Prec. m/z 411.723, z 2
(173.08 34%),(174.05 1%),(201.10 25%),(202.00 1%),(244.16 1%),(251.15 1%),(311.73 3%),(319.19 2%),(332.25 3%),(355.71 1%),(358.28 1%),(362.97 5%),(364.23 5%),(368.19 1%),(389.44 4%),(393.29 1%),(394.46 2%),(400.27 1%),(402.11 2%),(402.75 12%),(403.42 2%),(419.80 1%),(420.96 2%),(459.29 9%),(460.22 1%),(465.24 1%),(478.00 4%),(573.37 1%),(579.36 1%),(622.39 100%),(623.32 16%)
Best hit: SLYTNPK (99%)
Modified residues: none
Bonds covered: 2 of 6
Species: Acidithiobacillus caldus
Residues the ladder does not order: S1-L2, T4-K7
Peak assignments:
(173.08 34%) a2,(174.05 1%) n/a,(201.10 25%) b2,(202.00 1%) n/a,(244.16 1%) n/a,(251.15 1%) n/a,(311.73 3%) y5^2+,(319.19 2%) n/a,(332.25 3%) n/a,(355.71 1%) n/a,(358.28 1%) n/a,(362.97 5%) n/a,(364.23 5%) b3,(368.19 1%) n/a,(389.44 4%) n/a,(393.29 1%) n/a,(394.46 2%) n/a,(400.27 1%) n/a,(402.11 2%) n/a,(402.75 12%) precursor-H2O^2+,(403.42 2%) n/a,(419.80 1%) n/a,(420.96 2%) n/a,(459.29 9%) y4,(460.22 1%) y4 13C,(465.24 1%) n/a,(478.00 4%) n/a,(573.37 1%) n/a,(579.36 1%) n/a,(622.39 100%) y5,(623.32 16%) y5 13C

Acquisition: The sample derives from Acidithiobacillus caldus. Digestion was done with trypsin. Acquisition details: instrument LTQ Orbitrap Elite, fragmentation CID. Fragment tolerance: 0.5 m/z.